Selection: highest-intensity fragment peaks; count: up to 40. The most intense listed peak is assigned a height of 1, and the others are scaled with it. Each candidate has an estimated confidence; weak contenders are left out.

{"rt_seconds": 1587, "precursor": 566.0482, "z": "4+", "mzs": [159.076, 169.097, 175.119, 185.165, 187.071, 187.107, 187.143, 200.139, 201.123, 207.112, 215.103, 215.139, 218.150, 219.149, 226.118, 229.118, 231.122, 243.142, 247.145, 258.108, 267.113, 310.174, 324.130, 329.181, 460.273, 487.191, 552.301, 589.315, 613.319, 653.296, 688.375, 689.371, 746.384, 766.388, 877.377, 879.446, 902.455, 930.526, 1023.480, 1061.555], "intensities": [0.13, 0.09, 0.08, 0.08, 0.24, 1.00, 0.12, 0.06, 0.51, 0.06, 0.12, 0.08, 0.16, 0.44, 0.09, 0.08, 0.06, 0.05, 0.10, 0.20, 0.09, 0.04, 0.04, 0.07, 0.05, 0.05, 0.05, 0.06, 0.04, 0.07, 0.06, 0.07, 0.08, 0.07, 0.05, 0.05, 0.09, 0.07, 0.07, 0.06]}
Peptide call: FVITGNKHDLINYGHEYIK (0.90)
PTMs: none; Elemental formula: C105H157N27O29; Calculated mass: 2260.1641 Da; Explained intensity: 16%; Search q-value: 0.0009; Species: Plasmodium falciparum; Neutral mass: 2260.164 Da; Order not fixed by the main ion series: F1-V2, I3-I11, N12-Y13, E16-K19
Fragment assignments:
a2+	219.149
b2+	247.145
y4+	552.301
y5+	689.371
y6+	746.384
y8+	1023.480

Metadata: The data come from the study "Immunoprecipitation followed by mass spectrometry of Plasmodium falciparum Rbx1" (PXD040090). Biological source: Plasmodium falciparum 3D7. Interaction partners of the Plasmodium falciparum RING-box protein Rbx1 were identified by Myc-Trap immunoprecipitation from parasites episomally expressing myc-tagged PfRbx1. Wild type D10 parasites processed the same way served as the control, with three experiments each. Conditions of this sample: genotype: episomal PfRbx1-myc expression; treatment: Myc-Trap immunoprecipitation; extract: anti-Myc immunoprecipitate eluate. Proteins were digested with trypsin. Recorded with HCD fragmentation (instrument: Q Exactive HF).